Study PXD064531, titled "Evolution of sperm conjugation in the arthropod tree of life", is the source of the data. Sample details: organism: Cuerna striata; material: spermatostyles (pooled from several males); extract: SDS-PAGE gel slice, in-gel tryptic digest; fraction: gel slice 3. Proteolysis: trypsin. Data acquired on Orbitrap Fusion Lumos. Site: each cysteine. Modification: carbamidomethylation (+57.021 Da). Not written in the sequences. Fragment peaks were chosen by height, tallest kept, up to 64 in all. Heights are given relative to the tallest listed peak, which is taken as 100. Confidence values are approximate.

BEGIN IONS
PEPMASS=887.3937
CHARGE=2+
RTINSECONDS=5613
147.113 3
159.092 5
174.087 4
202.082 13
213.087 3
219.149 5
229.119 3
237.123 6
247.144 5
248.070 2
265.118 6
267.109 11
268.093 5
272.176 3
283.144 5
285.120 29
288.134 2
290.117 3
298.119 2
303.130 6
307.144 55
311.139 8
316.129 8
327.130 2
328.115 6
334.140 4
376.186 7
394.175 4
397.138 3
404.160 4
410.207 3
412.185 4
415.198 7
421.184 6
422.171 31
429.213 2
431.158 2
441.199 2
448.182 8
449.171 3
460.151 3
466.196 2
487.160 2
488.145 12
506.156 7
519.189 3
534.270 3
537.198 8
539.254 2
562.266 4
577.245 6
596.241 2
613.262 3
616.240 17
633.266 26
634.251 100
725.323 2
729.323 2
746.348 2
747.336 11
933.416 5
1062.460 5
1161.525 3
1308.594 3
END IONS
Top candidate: NSTYFVEWIPDN[+0.9840]CK (99%)
PTMs: deamidation on N12
Chemical formula: C80H112N18O26S
Calculated mass: 1772.7716 Da
Intensity explained: 83%
Bond coverage: 12 of 13
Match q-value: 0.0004
Observed mass: 1772.773 Da
Residues whose order the peaks leave open: N1-S2
Ions assigned:
147.113	y1
159.092	Imm-W
174.087	a2
202.082	b2
213.087	PD internal
219.149	FV-CO internal
229.119	VE internal
237.123	TY-CO internal
247.144	FV internal
265.118	TY internal
283.144	YF-CO internal
285.120	b3-H2O
288.134	EW-CO internal
290.117	y2-NH3
298.119	EW-H2O internal
303.130	b3
307.144	y2
311.139	YF internal
316.129	EW internal
328.115	PDN[+0.9840] internal
376.186	FVE internal
394.175	TYF-H2O internal
404.160	y3-H2O
410.207	YFV internal
412.185	TYF internal
415.198	VEW internal
422.171	y3
429.213	EWI internal
441.199	IPDN[+0.9840] internal
448.182	b4-H2O
449.171	b4-NH3
466.196	b4
488.145	PDN[+0.9840]C internal
519.189	y4-H2O
537.198	y4
539.254	YFVE internal
562.266	FVEW internal
596.241	b5-NH3
613.262	b5
616.240	y5-H2O
634.251	y5
729.323	y6-H2O
747.336	y6
933.416	y7
1062.460	y8
1161.525	y9
1308.594	y10